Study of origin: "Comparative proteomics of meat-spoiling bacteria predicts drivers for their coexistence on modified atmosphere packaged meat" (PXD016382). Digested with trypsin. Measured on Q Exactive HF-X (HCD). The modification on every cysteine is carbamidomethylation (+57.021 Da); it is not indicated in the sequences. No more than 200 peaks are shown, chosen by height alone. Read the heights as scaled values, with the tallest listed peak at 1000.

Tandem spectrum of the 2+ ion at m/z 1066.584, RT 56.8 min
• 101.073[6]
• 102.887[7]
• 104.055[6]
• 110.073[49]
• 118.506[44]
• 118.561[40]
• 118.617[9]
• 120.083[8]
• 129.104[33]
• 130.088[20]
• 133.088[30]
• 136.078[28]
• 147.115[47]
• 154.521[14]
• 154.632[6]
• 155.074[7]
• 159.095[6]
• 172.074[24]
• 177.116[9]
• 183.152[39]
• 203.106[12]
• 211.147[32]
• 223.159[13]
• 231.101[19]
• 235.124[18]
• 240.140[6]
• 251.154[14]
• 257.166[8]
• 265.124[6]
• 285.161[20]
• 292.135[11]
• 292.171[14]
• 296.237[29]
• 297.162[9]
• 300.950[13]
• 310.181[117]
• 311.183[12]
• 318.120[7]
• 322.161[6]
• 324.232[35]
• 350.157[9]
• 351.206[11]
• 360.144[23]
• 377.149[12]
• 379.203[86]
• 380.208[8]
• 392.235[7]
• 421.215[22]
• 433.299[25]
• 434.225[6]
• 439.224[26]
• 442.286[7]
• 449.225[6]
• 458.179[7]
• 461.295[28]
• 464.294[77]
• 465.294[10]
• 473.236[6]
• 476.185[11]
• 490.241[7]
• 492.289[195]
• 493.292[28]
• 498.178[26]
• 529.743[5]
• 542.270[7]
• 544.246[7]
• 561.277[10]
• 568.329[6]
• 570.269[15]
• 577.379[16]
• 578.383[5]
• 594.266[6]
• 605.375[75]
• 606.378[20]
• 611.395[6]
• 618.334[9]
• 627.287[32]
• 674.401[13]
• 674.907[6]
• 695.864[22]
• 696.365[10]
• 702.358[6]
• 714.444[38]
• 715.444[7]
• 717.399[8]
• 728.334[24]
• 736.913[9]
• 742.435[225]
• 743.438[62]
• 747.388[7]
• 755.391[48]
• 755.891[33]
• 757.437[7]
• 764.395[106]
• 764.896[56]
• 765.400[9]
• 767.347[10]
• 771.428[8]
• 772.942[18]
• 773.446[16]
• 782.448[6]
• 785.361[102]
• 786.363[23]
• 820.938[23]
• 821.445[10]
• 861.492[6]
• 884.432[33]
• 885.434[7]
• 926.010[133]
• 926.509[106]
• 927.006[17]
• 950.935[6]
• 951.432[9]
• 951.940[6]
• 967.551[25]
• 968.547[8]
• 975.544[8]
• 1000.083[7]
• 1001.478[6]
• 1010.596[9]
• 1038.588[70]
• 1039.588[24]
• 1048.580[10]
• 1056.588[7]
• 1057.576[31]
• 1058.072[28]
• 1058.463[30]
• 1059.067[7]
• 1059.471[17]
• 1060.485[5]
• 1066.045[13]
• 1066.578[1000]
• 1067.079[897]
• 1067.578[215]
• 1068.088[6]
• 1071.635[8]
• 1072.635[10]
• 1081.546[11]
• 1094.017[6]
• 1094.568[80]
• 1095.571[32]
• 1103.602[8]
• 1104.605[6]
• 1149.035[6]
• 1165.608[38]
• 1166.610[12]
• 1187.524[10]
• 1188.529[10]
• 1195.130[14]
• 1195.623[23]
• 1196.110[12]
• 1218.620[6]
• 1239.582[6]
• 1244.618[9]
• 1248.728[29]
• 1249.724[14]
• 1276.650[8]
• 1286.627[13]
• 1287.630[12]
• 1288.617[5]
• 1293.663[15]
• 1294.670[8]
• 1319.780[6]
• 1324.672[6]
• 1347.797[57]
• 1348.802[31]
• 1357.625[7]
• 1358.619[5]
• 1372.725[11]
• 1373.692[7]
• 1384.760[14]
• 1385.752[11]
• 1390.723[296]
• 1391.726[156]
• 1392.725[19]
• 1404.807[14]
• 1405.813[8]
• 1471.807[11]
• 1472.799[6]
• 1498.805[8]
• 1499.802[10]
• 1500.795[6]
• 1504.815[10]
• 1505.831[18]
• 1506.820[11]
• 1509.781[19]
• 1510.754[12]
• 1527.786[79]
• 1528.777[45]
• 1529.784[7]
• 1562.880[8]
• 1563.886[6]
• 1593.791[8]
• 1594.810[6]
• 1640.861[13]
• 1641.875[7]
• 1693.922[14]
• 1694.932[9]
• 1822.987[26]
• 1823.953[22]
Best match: [Gln->pyro-Glu]-QAVPLIHPQAPLVGTGMEYK (prob. 99%)
Cleavages seen: 18 of 19 | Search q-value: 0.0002 | From protein: DNA-directed RNA polymerase subunit beta (rpoB, A0AAW8RC42) | Position in protein: 653-672 | Taxon: Carnobacterium divergens | Measured neutral mass: 2131.153 Da | Stretches of unproven order: Q1-A2
Assigned peaks: y1+ = 147.12 | y2+ = 310.18 | y3+ = 439.22 | y4+ = 570.27 | y5+ = 627.29 | y6+ = 728.33 | y7+ = 785.36 | y8+ = 884.43 | y10+ = 1094.57 | y11+ = 1165.61 | y12+ = 1293.66 | y13+ = 1390.72 | y13++ = 695.86 | y14+ = 1527.79 | y14++ = 764.40 | y15+ = 1640.86 | y15++ = 820.94 | y17++ = 926.01 | y18++ = 975.54 | b4+ = 379.20 | b5+ = 492.29 | b6+ = 605.38 | b7+ = 742.44 | b9+ = 967.55 | b10+ = 1038.59 | b11++ = 568.33 | b12+ = 1248.73 | b13+ = 1347.80 | b13++ = 674.40 | b14+ = 1404.81 | b16+ = 1562.88 | b17+ = 1693.92 | b18+ = 1822.99 | y1-H2O+ = 129.10 | y1-NH3+ = 130.09 | y2-H2O+ = 292.17 | y3-H2O+ = 421.22 | y7-H2O+ = 767.35 | y12-NH3+ = 1276.65 | y13-H2O+ = 1372.73 | y13-NH3+ = 1373.69 | y14-H2O+ = 1509.78 | y14-NH3+ = 1510.75 | y14-H2O++ = 755.39 | b3-NH3+ = 265.12 | b16-H2O++ = 772.94 | a4+ = 351.21 | a5+ = 464.29 | a6+ = 577.38 | a7+ = 714.44 | a10+ = 1010.60 | precursor-H2O++ = 1057.58 | precursor++ = 1066.58 | int(PL-CO) = 183.15 | int(PL) = 211.15 | int(IH-CO) = 223.16 | int(HP) = 235.12 | int(IH) = 251.15 | int(PQA) = 297.16 | int(PLI) = 324.23 | int(PLIH) = 461.30 | immonium Q = 101.07 | immonium M = 104.06 | immonium H = 110.07 | immonium Y = 136.08 | y2+ isotope = 311.18 | b4+ isotope = 380.21 | a5+ isotope = 465.29 | b5+ isotope = 493.29 | a6+ isotope = 578.38 | b6+ isotope = 606.38 | b13++ isotope = 674.91 | y13++ isotope = 696.37 | a7+ isotope = 715.44 | b7+ isotope = 743.44 | y14-H2O++ isotope = 755.89 | y14++ isotope = 764.90 | y14++ 2nd isotope = 765.40 | b16-H2O++ isotope = 773.45 | y7+ isotope = 786.36 | y15++ isotope = 821.45 | y8+ isotope = 885.43 | y17++ isotope = 926.51 | y17++ 2nd isotope = 927.01 | b9+ isotope = 968.55 | b10+ isotope = 1039.59 | precursor-H2O++ isotope = 1058.07 | precursor++ isotope = 1067.08 | precursor++ 2nd isotope = 1067.58 | precursor++ 3rd isotope = 1068.09 | y10+ isotope = 1095.57 | y11+ isotope = 1166.61 | b12+ isotope = 1249.72 | y12+ isotope = 1294.67 | b13+ isotope = 1348.80 | y13+ isotope = 1391.73 | y13+ 2nd isotope = 1392.73 | b14+ isotope = 1405.81 | y14+ isotope = 1528.78 | y14+ 2nd isotope = 1529.78 | b16+ isotope = 1563.89 | y15+ isotope = 1641.88 | b17+ isotope = 1694.93